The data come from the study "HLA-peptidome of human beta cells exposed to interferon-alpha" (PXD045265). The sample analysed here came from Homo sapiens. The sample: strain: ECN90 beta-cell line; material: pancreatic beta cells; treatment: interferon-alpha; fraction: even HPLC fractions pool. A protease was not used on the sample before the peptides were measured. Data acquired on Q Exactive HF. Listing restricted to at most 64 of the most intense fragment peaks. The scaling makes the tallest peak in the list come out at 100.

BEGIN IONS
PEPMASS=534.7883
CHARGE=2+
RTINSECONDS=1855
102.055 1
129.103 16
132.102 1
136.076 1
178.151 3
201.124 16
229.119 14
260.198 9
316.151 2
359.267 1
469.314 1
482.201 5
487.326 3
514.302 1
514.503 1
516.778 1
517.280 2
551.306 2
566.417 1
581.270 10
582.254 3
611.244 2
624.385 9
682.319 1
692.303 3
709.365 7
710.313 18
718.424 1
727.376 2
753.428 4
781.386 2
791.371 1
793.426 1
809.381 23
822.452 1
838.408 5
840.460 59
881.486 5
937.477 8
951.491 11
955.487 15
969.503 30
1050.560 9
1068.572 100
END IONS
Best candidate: VESEHQVKI
How sure: 0.99
Mods: none
Chemical formula: C46H77N13O16
Intensity explained: 79%
Bonds covered: 8 of 8
Protein's organism: Homo sapiens
Precursor neutral mass: 1067.562 Da
Matched peaks:
132.10  y1
260.20  y2
359.27  y3
487.33  y4
624.39  y5
753.43  y6
840.46  y7
969.50  y8
229.12  b2
316.15  b3
582.25  b5
710.31  b6
809.38  b7
937.48  b8
469.31  y4-H2O
822.45  y7-H2O
951.49  y8-H2O
692.30  b6-H2O
791.37  b7-H2O
201.12  a2
682.32  a6
781.39  a7
1068.57  precursor
482.20  internal SEHQ
102.06  E immonium